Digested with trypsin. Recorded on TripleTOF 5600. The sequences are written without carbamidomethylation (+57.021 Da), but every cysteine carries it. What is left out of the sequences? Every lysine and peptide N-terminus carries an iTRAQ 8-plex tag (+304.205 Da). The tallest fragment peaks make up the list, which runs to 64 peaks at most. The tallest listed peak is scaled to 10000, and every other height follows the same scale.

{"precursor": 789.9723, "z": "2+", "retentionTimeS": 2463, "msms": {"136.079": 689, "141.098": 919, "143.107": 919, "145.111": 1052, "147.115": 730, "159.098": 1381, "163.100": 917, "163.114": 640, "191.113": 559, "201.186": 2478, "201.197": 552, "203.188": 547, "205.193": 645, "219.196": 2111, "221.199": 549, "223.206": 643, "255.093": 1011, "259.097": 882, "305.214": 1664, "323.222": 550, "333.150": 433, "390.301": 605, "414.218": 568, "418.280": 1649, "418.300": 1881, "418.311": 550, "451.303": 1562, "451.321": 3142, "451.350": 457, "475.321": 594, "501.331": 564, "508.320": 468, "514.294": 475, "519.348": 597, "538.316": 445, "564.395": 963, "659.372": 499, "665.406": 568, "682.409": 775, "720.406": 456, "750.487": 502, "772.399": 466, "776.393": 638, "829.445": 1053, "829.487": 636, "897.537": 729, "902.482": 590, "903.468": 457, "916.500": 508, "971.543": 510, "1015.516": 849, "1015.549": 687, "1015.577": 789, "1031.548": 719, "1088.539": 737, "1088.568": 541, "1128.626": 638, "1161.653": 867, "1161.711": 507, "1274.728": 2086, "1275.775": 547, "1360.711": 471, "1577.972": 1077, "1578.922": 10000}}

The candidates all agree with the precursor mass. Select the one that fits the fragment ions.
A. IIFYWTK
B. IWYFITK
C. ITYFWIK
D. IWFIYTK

It's C: ITYFWIK.

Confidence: 99%
Peak annotations:
y1 451.321
y2 564.395
y3 750.487
y4 897.537
y6 1161.653
b1 418.300
b2 519.348
b3 682.409
b4 829.487
b5 1015.549
b6 1128.626
b2-18 501.331
a1 390.301
Y immonium 136.079
cleaved tag 305.214